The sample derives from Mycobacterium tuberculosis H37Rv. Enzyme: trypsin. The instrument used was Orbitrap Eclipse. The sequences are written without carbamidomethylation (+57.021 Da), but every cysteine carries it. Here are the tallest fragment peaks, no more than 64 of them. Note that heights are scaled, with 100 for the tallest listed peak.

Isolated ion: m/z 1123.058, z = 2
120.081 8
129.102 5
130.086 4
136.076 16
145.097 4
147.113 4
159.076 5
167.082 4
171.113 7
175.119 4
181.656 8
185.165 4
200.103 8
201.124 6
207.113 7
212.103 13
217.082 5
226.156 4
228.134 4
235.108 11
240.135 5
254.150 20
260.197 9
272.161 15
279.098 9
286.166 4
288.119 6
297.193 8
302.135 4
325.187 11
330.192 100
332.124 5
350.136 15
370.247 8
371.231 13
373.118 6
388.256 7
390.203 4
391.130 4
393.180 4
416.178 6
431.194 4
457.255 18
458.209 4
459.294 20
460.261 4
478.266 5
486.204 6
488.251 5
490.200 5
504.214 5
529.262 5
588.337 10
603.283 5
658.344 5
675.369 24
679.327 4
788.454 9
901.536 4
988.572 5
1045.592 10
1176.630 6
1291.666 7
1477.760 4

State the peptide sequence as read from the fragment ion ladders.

The neutral mass is 2244.101 Da for the 2+ precursor at m/z 1123.058.

Series: y; read from: C-terminus; start: water plus a proton (19.018):
y1 147.113: +128.095 = K
y2 260.197: +113.084 = L/I
y3 388.256: +128.059 = Q
y4 459.294: +71.038 = A
y5 588.337: +129.043 = E
y6 675.369: +87.032 = S
y7 788.454: +113.085 = L/I
y8 901.536: +113.082 = L/I
y9 988.572: +87.036 = S
y10 1045.592: +57.020 = G
y11 1176.630: +131.038 = M
y12 1291.666: +115.036 = D
y? 1477.760: +186.094 = maybe W, or S + V; order not shown
How far from the last y ion to MH+? 767.35 = a gap, left open

Beginning at a proton (1.007), read the b ions from the N-terminus:
b2 171.113: +170.106 = maybe A + V, or G + L/I; order not shown
b3 272.161: +101.048 = T

Between the cleavages of b 272.161 and y 1477.760, by the precursor mass: 496.19 = a gap, left open

Result: [170.106]T[496.19][186.094]DMGSLLSEAQLK, incomplete where a mass is shown. Any L could be I.

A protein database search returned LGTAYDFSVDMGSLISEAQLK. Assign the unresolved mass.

The gap of 170.106 is LG, calculated 170.106.
The gap of 496.19 is AYDF, calculated 496.196.
The gap of 186.094 is SV, calculated 186.100.
Its calculated mass is 2244.098 Da, and the precursor gives 2244.101.

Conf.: 0.99
Annotated peaks: 120.081 imm(F) | 129.102 y1-H2O | 130.086 y1-NH3 | 136.076 imm(Y) | 147.113 y1 | 159.076 internal GT | 171.113 b2 | 200.103 internal AQ | 201.124 internal SL | 207.113 internal AY-CO | 217.082 internal SE | 235.108 internal AY | 254.150 b3-H2O | 260.197 y2 | 272.161 b3 | 279.098 internal YD | 288.119 internal SEA | 302.135 internal SVD | 325.187 b4-H2O | 350.136 internal AYD | 370.247 y3-H2O | 371.231 y3-NH3 | 388.256 y3 | 391.130 internal DMGS | 393.180 internal GTAY | 416.178 internal SEAQ | 459.294 y4 | 488.251 b5-H2O | 588.337 y5 | 603.283 b6-H2O | 658.344 y6-NH3 | 675.369 y6 | 788.454 y7 | 901.536 y8 | 988.572 y9 | 1045.592 y10 | 1176.630 y11 | 1291.666 y12 | 1477.760 y14